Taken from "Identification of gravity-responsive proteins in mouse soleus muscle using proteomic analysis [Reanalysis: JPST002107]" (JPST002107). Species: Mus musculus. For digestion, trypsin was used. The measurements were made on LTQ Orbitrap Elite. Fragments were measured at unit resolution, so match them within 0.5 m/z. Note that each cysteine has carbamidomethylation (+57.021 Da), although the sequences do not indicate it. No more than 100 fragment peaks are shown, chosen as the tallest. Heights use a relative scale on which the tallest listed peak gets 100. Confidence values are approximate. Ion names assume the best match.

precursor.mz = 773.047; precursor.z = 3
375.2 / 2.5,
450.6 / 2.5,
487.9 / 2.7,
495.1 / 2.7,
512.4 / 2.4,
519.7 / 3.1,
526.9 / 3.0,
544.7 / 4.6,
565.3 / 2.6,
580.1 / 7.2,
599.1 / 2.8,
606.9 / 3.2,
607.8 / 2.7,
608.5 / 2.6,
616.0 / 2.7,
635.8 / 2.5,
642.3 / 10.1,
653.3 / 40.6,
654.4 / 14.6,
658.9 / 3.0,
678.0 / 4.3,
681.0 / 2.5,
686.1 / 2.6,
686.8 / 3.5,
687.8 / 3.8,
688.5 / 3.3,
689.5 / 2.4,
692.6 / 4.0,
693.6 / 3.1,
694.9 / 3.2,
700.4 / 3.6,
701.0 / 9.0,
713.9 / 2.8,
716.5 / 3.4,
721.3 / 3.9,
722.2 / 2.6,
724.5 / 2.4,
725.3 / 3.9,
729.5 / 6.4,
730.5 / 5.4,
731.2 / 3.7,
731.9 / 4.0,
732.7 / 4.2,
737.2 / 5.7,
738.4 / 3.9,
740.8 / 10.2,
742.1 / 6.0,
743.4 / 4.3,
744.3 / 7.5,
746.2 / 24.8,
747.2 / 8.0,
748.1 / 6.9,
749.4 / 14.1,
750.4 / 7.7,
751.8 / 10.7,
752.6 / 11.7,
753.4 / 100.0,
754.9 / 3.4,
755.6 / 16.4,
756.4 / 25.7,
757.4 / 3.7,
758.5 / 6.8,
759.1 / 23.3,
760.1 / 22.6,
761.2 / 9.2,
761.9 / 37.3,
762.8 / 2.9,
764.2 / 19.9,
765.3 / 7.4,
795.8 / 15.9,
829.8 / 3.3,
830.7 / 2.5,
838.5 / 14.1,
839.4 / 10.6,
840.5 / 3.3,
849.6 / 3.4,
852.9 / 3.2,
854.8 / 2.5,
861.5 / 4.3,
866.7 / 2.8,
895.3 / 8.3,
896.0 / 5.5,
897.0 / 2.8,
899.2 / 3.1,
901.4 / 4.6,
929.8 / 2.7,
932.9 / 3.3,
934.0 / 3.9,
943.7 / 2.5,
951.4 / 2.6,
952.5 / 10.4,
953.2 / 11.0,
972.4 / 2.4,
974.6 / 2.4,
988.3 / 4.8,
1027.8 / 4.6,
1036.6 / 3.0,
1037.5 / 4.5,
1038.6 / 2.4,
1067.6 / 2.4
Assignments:
375.2	y3
746.2	y6
838.5	y14²⁺
895.3	y15²⁺
952.5	y16²⁺
642.3	b5
747.2	y6 isotope
Sequence: (+43.01)-QNKDLM(+15.99)ELQALIDSHFEAR
Estimated probability: 0.50
Other candidates: QNK(+43.01)DLM(+15.99)ELQALIDSHFEAR (confidence 0.35)
Same sequence; the site is what is uncertain.
Protein match: Troponin T, fast skeletal muscle (Tnnt3, Q9QZ47) | Position in protein: 78-96 | Species: Mus musculus